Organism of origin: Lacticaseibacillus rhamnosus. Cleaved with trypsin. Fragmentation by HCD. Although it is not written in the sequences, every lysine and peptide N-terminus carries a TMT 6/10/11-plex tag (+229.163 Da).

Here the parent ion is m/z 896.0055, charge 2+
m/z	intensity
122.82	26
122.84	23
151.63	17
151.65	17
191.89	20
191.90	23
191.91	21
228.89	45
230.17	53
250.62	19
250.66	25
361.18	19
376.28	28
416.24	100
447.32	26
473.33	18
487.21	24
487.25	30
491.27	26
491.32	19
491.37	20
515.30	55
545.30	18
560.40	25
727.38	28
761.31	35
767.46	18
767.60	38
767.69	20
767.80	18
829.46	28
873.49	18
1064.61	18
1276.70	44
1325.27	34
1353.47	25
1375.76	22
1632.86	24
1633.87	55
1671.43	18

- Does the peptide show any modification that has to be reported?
  Yes (deamidation on Q9).

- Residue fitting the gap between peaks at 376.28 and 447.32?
  The spacing of 71.04 matches alanine (A), whose residue mass is 71.04.

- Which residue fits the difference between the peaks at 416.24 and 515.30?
  Delta = 99.06; match: valine (V) (residue mass 99.07).

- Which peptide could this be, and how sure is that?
  #1 ADVPDEVFQ[+0.9840]LAK, probability 0.95

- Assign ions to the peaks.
  230.17: intact tag, 376.28: y1, 416.24: b2, 447.32: y2, 515.30: b3, 560.40: y3, 727.38: b5, 1064.61: y7, 1276.70: y9, 1375.76: y10

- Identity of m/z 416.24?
  It is b2 at m/z 416.24: the first 2 residues (AD), charge 1+.